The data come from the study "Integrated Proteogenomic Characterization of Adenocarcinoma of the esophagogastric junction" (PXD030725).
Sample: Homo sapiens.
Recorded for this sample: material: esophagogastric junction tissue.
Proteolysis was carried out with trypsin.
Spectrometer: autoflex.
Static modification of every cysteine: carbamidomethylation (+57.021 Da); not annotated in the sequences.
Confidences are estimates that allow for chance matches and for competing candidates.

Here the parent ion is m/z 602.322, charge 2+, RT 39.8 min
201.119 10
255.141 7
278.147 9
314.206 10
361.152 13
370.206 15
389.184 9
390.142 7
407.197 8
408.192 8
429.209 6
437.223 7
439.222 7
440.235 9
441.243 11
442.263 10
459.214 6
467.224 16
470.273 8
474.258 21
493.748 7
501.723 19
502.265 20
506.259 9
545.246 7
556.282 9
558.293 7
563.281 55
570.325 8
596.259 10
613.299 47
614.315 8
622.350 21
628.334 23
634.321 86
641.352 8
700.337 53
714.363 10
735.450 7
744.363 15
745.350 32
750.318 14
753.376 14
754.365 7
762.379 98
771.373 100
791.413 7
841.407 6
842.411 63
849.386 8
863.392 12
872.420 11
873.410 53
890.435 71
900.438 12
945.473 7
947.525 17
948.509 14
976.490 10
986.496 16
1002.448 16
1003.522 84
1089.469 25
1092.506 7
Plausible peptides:
- SILQQAGVEMK - very high
Modified residues: none
Formula: C51H90N14O17S
Monoisotopic mass: 1202.6329 Da
Bonds covered: 7 of 10
Organism: Homo sapiens
Measured neutral mass: 1202.629 Da
Peak annotations:
762.38 y7
634.32 y6
1003.52 y9
890.44 y8
563.28 y5
873.41 y8-NH3
745.35 y7-NH3
502.27 y9²⁺
986.50 y9-NH3
370.21 int LQQ
744.36 y7-H2O
441.24 int LQQA
872.42 y8-H2O
442.26 b4
314.21 b3
389.18 y3-H2O
506.26 y4
570.33 b5
641.35 b6
407.20 y3
493.75 y9-NH3²⁺